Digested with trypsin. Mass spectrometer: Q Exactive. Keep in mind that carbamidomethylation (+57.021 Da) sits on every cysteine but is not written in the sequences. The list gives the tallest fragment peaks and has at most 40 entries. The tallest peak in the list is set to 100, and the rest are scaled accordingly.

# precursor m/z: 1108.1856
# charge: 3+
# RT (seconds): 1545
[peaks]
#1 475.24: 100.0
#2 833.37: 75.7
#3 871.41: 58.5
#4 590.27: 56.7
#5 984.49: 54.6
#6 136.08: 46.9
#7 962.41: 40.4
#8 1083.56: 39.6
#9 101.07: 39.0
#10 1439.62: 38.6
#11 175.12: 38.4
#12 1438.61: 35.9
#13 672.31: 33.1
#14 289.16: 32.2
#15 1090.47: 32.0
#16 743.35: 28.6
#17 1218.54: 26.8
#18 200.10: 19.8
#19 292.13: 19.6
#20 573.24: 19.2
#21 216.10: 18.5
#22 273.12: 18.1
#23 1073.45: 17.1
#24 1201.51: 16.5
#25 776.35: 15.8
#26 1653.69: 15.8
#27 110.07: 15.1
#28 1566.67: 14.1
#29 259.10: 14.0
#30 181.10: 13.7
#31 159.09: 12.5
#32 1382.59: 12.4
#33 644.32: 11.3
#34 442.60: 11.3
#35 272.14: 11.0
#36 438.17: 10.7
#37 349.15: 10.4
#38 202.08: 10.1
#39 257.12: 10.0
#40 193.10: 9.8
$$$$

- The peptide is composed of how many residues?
  It has 29 residues.

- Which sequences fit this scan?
  YQSHGVAQIVSNGSQLSQGYQQEGWDWNR, 99%

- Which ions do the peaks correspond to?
  y_3 = 475.24 | y_6 = 833.37 | b_8 = 871.41 | y_4 = 590.27 | b_9 = 984.49 | Y immonium = 136.08 | y_7 = 962.41 | b_10 = 1083.56 | Q immonium = 101.07 | y_11 isotope = 1439.62 | y_1 = 175.12 | y_11 = 1438.61 | b_6 = 672.31 | y_2 = 289.16 | y_8 = 1090.47 | b_7 = 743.35 | y_9 = 1218.54 | int. AQ = 200.10 | b_2 = 292.13 | b_5 = 573.24 | int. QS = 216.10 | int. GSQ = 273.12 | y_8-NH3 = 1073.45 | y_9-NH3 = 1201.51 | y_5 = 776.35 | y_13 = 1653.69 | H immonium = 110.07 | y_12 = 1566.67 | int. SNG = 259.10 | W immonium = 159.09 | a_6 = 644.32 | y_2-NH3 = 272.14 | int. QGY = 349.15 | int. SN = 202.08 | int. QQ = 257.12

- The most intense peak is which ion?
  That's y_3 at m/z 475.24, in other words the last 3 residues (WNR), charge 1+.